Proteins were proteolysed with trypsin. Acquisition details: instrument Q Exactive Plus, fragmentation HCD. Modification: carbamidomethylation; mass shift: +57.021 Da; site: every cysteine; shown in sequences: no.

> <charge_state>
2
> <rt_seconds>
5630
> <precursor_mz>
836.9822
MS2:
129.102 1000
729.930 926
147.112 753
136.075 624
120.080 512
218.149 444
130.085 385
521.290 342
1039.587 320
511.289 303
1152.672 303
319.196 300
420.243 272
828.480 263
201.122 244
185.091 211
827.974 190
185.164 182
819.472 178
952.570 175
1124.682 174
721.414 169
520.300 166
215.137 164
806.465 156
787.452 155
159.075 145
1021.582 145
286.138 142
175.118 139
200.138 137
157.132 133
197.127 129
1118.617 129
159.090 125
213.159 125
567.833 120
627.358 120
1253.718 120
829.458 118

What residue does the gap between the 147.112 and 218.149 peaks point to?
The interval measures 71.037 and matches alanine (A), residue mass 71.037.

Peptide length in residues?
16 residues long.

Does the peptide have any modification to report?
No.

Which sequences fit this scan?
- VDALRGLNISITTTAK (99%)

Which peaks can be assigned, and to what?
129.102 y1-H2O | 130.085 y1-NH3 | 147.112 y1 | 197.127 internal IT-H2O | 200.138 y2-H2O | 201.122 y2-NH3 | 215.137 internal IT | 218.149 y2 | 286.138 b3 | 319.196 y3 | 420.243 y4 | 511.289 b10-H2O++ | 520.300 b10++ | 521.290 y5 | 567.833 b11-H2O++ | 627.358 b12++ | 721.414 y7 | 729.930 y14++ | 787.452 y15++ | 827.974 p-H2O++ | 828.480 p-NH3++ | 952.570 b9 | 1021.582 b10-H2O | 1039.587 b10 | 1118.617 y11 | 1152.672 b11 | 1253.718 b12

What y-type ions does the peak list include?
y1, y2, y3, y4, y5, y7, y11, y14 and y15.

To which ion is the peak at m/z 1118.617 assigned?
m/z 1118.617 is labelled y11, which refers to the last 11 residues (GLNISITTTAK), charge 1+.

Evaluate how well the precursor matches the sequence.
The calculated m/z equals 836.9832; accordingly, the error equals -1.2 ppm.

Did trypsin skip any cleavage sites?
The enzyme failed to cut after R5, giving a count of 1.